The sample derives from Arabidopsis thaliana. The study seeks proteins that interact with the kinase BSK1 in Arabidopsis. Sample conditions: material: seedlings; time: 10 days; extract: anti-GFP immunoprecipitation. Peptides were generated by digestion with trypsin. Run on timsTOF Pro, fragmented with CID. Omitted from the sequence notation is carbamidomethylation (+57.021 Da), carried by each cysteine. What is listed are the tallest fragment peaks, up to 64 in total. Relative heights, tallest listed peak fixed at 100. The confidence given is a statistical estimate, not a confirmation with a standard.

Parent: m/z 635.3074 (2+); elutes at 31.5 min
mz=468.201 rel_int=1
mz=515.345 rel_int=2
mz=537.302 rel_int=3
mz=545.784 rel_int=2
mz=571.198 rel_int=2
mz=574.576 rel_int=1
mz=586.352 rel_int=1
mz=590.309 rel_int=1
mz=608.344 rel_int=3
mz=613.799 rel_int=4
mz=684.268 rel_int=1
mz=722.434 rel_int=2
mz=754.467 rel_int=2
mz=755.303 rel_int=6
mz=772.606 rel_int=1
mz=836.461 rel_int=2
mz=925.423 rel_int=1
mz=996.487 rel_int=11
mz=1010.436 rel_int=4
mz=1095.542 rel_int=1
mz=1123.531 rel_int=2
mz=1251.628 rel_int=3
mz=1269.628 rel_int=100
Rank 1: SSVCDIAPTGLK with a sodium ion in place of a proton (+21.982 Da); the site is not settled 0.90
Observed mass: 1268.600 Da
Assignments:
  586.352 y6
  684.268 b6
  755.303 b7
  836.461 y8
  996.487 y9
  1010.436 b10
  1095.542 y10
  1123.531 b11
  1269.628 p